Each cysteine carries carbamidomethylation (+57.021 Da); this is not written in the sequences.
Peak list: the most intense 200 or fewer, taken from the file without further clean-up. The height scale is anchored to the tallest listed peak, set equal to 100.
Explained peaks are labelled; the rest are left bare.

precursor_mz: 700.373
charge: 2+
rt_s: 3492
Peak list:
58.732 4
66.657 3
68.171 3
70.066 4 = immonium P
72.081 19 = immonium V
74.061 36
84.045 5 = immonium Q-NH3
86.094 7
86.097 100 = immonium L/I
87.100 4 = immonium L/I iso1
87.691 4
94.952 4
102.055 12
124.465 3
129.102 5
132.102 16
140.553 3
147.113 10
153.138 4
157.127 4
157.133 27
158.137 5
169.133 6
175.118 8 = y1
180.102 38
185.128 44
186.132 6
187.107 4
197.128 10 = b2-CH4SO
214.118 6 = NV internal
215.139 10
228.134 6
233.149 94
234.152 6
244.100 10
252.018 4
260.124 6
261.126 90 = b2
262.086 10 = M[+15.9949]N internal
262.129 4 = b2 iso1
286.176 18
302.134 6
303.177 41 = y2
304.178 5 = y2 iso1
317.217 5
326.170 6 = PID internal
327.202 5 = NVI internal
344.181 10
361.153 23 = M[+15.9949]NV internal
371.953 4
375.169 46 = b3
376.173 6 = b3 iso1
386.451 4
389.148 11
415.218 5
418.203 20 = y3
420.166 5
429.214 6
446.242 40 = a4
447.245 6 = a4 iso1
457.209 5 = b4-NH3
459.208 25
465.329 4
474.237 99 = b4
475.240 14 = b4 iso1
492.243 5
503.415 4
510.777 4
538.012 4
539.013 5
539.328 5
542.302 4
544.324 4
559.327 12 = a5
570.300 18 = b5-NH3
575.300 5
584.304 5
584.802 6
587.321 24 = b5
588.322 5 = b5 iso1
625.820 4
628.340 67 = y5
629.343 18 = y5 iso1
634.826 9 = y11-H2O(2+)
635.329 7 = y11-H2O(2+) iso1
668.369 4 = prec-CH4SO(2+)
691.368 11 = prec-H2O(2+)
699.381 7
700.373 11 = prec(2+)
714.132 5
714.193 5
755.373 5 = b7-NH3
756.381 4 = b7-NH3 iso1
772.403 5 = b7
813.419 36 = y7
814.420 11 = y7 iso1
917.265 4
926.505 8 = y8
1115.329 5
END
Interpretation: IM[+15.9949]NVIGQPIDQR
How sure: 0.99
Other candidates: none found
Modified residues: oxidation on M2 | Chemical formula: C59H102N18O19S | Calculated mass: 1398.7289 Da | Intensity explained: 59% | Bond coverage: 8 of 11 | Protein: ATP synthase subunit beta (CNAG_05918, J9VPP7) | Species: Cryptococcus neoformans

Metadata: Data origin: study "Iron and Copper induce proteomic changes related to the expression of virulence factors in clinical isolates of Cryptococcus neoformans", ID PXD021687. The sample under study is from Cryptococcus neoformans VNI. The sample: strain: clinical isolate 2807 (VNI); material: cytoplasmic protein extract of yeast cells; medium: minimal medium. Peptides were produced with trypsin as the protease. The instrument used was Q Exactive HF.